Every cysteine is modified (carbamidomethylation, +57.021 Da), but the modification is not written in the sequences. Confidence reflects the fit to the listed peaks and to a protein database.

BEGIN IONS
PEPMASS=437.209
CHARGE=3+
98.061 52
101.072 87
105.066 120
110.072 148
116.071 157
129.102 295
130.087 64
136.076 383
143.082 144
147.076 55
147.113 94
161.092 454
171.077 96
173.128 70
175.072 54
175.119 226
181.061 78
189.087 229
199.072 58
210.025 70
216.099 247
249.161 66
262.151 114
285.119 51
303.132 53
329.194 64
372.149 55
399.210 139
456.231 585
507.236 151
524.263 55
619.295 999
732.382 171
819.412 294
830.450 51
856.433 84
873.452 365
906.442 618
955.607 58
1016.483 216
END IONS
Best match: TSSQSSIYGHSR
Chance of being right: 99%
Modified residues: none
Share of listed intensity explained: 71%
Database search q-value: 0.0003
Measured neutral mass: 1308.605 Da
Residues the ladder does not order: T1-S2, S3-Q4
Assignments:
- immonium Q, 101.072
- immonium H, 110.072
- immonium Y, 136.076
- int. SS-CO, 147.076
- a2, 161.092
- b2-H2O, 171.077
- int. SS, 175.072
- y1, 175.119
- b2, 189.087
- int. SQ, 216.099
- y2, 262.151
- int. SSQ-H2O, 285.119
- int. SSQ, 303.132
- y3, 399.210
- y4, 456.231
- y5, 619.295
- y6, 732.382
- y7, 819.412
- y8, 906.442
- y9-H2O, 1016.483

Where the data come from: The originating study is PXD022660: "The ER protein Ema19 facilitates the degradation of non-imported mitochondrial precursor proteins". Species listed for the study: Chlamydomonas reinhardtii and Saccharomyces cerevisiae. Recorded for this sample: material: cell lysate; medium: full medium with 2% glucose; extract: GFP-Trap co-immunoprecipitation, on-bead tryptic digest. Cleaved with trypsin. Mass spectrometer used: Q Exactive HF. Fragment m/z values are singly charged equivalents where a charge could be assigned, and as recorded otherwise.